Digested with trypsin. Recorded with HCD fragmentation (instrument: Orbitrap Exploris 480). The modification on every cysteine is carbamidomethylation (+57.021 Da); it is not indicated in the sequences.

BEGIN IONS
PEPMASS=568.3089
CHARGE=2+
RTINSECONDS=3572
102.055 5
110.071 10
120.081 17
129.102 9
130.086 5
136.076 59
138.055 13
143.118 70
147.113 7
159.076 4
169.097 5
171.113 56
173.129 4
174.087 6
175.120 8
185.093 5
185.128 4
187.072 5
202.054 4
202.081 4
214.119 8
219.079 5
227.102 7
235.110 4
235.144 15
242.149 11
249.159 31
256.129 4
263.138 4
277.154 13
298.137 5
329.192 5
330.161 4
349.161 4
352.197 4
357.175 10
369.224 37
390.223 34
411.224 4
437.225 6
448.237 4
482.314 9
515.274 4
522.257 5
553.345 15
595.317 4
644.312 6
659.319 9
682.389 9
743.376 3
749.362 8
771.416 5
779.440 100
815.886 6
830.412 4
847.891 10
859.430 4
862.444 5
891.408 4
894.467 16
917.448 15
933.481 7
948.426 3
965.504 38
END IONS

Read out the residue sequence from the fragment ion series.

The uncharged mass of the precursor at m/z 568.3089 (2+) is 1134.603 Da.

y series, reading in from the C-terminus, initial value water plus a proton (19.018):
y1 175.120: +156.102 = R
y3 369.224: +194.104 = tentatively P + P
y5 553.345: +184.121 = maybe A + L/I; order not shown
y6 682.389: +129.044 = E
y7 779.440: +97.051 = P
y8 894.467: +115.027 = D
y9 965.504: +71.037 = A
End of the y ladder to MH+: 170.11 = maybe A + V, or G + L/I; order not shown

Reading the b ions from the N-terminus, with a proton (1.007) as the start:
b2 171.113: +170.106 = maybe A + V, or G + L/I; order not shown
b3 242.149: +71.036 = A
b4 357.175: +115.026 = D

The steps fix <170.106>ADPE<184.121><194.104>R, where a mass stands for residues that they leave open.

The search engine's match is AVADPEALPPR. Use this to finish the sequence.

Gap 170.106 -> AV (170.106)
Gap 184.121 -> AL (184.121)
Gap 194.104 -> PP (194.106)
Peptide mass: 1134.603 Da (calculated).

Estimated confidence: 99%
Ions assigned:
102.055: imm E
143.118: a2
159.076: internal-AD-28
171.113: b2
175.120: y1
185.128: internal-AL
187.072: internal-AD
227.102: internal-PE
242.149: b3
298.137: internal-PEA
352.197: y3-17
357.175: b4
369.224: y3
390.223: y7^2
411.224: internal-PEAL
553.345: y5
682.389: y6
779.440: y7
894.467: y8
965.504: y9